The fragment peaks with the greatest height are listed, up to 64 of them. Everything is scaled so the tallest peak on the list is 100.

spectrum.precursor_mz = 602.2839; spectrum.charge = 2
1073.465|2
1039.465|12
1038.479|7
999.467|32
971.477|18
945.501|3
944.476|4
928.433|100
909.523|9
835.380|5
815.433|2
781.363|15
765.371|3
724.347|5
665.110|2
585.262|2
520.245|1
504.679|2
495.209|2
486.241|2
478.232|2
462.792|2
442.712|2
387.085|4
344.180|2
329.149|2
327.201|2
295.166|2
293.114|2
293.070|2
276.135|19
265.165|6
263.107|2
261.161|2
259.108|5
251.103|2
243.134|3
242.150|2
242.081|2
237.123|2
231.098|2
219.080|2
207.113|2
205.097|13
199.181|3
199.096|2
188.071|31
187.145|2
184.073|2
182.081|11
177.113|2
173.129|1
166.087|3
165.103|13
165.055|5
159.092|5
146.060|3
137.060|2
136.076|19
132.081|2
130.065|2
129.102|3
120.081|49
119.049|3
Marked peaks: 120.081 (imm. F) | 136.076 (imm. Y) | 159.092 (imm. W) | 205.097 (y1) | 259.108 (b2-NH3) | 276.135 (b2) | 293.114 (internal EY) | 724.347 (y5) | 765.371 (b6) | 781.363 (y6) | 928.433 (b7) | 971.477 (a8) | 999.467 (b8) | 1038.479 (y8-H2O) | 1039.465 (y8-NH3)
What it could be:
1. FQFGREYAW (near certain)
Modifications: none | Elemental formula: C59H74N14O14 | Calculated monoisotopic mass: 1202.5509 Da | Mass error: +2.0 ppm | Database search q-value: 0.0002 | Protein's organism: Homo sapiens | Neutral mass: 1202.553 Da | Order not fixed by the main ion series: F1-Q2, R5-E6

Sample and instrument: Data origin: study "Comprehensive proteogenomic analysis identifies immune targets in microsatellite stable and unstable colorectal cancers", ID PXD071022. Species of origin: Homo sapiens. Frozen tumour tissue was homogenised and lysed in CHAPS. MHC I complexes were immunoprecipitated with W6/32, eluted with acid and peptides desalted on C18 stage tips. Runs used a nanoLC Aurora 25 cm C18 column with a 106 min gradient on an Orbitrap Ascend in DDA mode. The sample: material: primary tumor tissue (colon); clinical group: colorectal adenocarcinoma; extract: HLA class I peptides (W6/32 immunoprecipitation). Proteolytic digestion was not part of the sample preparation. Acquired on Orbitrap Ascend.